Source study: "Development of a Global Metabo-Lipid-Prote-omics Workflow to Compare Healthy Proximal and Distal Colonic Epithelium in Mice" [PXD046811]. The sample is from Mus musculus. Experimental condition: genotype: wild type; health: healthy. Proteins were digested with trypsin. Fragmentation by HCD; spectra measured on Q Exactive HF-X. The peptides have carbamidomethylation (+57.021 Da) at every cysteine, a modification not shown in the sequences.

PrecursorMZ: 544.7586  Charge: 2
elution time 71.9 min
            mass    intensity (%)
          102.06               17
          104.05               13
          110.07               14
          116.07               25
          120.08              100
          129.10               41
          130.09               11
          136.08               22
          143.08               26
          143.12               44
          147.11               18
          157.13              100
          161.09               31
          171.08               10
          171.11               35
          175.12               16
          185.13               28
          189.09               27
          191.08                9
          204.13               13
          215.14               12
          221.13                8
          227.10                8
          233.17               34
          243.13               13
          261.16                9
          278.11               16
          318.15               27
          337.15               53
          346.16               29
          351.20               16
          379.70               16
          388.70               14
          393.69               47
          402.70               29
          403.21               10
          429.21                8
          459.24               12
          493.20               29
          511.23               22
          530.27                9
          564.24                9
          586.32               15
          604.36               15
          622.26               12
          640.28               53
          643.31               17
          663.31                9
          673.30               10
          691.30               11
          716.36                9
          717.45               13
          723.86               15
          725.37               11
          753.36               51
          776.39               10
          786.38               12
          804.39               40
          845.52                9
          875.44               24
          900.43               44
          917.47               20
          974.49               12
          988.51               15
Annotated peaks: 102.06 = imm E, 120.08 = imm F, 129.10 = y1-H2O+, 130.09 = y1-NH3+, 147.11 = y1+, 161.09 = a2+, 171.08 = b2-H2O+, 189.09 = b2+, 204.13 = y2+, 318.15 = b3-H2O+, 351.20 = y3+, 511.23 = y4+, 622.26 = y5-H2O+, 640.28 = y5+, 753.36 = y6+, 900.43 = y7+
First choice: STFIECFGK (confidence 99%)
PTMs: only the fixed ones | Molecular formula: C49H73N11O15S | Share of listed intensity explained: 34% | Cleavages seen: 7 of 8 | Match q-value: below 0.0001 | Protein: Methylmalonic aciduria type A homolog, mitochondrial (Mmaa, Q8C7H1) | Species: Mus musculus | Neutral mass: 1087.503 Da | Residues the ladder does not order: S1-T2